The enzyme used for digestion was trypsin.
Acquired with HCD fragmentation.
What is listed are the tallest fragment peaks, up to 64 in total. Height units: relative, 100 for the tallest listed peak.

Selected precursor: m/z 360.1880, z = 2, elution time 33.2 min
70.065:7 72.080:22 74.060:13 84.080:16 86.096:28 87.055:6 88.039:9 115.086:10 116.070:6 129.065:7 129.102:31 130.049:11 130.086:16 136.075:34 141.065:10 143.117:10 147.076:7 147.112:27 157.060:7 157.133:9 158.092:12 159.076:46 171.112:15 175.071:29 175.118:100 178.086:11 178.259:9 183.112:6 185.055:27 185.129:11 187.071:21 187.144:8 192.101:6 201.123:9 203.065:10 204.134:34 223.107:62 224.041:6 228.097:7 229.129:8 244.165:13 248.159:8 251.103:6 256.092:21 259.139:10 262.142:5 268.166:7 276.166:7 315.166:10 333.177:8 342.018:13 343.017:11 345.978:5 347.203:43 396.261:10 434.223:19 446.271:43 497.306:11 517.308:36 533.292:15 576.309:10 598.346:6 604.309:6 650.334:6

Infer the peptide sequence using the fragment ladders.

Since the precursor at m/z 360.1880 has charge 2+, its neutral mass is 718.361 Da.

y series (read from the C-terminus; start 19.018, water plus a proton):
y1 175.118: +156.100 = R
y2 276.166: +101.048 = T
y3 347.203: +71.037 = A
y4 446.271: +99.068 = V
y5 517.308: +71.037 = A
Gap from the last y ion to MH+: 202.06 = possibly A + M, or C + V, or D + S (order not shown)

From these steps alone: (202.06 Da)AVATR.

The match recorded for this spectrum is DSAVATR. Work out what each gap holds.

202.06: DS, 202.059 by calculation
Peptide mass: 718.361 Da (calculated).

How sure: confident
Identified fragments: immonium V at 72.080 | immonium T at 74.060 | a1 at 88.039 | y1-17 at 158.092 | a2 at 175.071 | y1 at 175.118 | b2-18 at 185.055 | b2 at 203.065 | b3-18 at 256.092 | y2-17 at 259.139 | y2 at 276.166 | y3 at 347.203 | y4 at 446.271 | y5 at 517.308